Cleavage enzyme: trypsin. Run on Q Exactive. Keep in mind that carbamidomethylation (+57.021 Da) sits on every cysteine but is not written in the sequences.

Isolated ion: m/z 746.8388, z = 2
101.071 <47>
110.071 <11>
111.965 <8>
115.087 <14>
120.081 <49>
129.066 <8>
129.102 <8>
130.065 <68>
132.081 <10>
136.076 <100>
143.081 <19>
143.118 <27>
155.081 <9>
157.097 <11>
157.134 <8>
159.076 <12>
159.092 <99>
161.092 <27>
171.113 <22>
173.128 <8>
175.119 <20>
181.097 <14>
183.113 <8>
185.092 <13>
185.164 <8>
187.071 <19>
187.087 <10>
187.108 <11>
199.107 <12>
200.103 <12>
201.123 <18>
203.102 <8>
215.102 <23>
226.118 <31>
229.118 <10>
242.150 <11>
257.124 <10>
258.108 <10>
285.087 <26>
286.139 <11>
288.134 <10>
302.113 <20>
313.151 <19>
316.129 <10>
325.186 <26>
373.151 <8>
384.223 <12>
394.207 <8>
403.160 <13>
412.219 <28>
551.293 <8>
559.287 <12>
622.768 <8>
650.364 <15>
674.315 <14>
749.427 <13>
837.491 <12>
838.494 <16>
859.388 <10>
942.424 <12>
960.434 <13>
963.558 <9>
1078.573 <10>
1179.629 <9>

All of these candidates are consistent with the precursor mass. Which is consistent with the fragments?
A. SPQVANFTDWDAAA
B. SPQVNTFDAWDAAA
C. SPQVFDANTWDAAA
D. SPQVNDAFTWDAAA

Answer C: SPQVFDANTWDAAA. Matched b and y ions stand at 5 for A, 5 for B, 8 for C and 6 for D.

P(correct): 0.99
Fragment matches:
101.071: Imm-Q
120.081: Imm-F
143.081: y2-H2O
157.097: a2
159.092: Imm-W
161.092: y2
185.092: b2
258.108: int DAA
313.151: b3
325.186: int PQV
373.151: int WDA
384.223: a4
394.207: b4-H2O
403.160: int TWD
412.219: b4
559.287: b5
674.315: b6
859.388: b8
942.424: b9-H2O
960.434: b9